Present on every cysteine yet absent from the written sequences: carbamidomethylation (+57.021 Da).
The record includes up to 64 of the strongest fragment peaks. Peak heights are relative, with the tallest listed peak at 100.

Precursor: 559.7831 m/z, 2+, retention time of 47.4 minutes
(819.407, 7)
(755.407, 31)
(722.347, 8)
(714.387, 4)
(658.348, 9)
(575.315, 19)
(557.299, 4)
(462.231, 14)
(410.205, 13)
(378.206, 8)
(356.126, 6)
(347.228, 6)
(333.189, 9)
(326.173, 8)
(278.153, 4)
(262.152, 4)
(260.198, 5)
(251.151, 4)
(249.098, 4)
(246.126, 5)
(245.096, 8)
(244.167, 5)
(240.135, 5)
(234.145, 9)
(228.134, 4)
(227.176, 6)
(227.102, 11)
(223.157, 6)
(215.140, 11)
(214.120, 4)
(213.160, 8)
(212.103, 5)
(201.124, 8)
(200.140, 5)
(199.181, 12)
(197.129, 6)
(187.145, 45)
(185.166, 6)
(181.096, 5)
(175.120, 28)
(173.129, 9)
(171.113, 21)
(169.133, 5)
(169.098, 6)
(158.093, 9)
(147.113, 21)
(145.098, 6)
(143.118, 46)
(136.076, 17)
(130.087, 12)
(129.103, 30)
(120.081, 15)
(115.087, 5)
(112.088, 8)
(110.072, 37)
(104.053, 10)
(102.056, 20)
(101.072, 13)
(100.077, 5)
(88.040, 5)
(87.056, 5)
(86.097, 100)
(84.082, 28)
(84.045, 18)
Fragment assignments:
ion	m/z
y1	175.120
y2	262.152
y3	333.189
y4	462.231
y5	575.315
y6	722.347
y7	819.407
y7++	410.205
b2	171.113
y1-NH3	158.093
y6-CH4SO	658.348
y7-CH4SO	755.407
y7-CH4SO++	378.206
a2	143.118
immonium E-H2O	84.045
immonium L/I	86.097
immonium E	102.056
immonium M	104.053
immonium R-NH3	112.088
Candidates: {"GLEPM[Oxidation]LEASR": "99%"}
Molecular formula: C46H79N13O17S
Precursor error: +7.0 ppm
Intensity explained: 47%
Measured neutral mass: 1117.552 Da

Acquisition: The sample was taken from Homo sapiens. The sample was digested using trypsin. These are HCD spectra acquired on Q Exactive.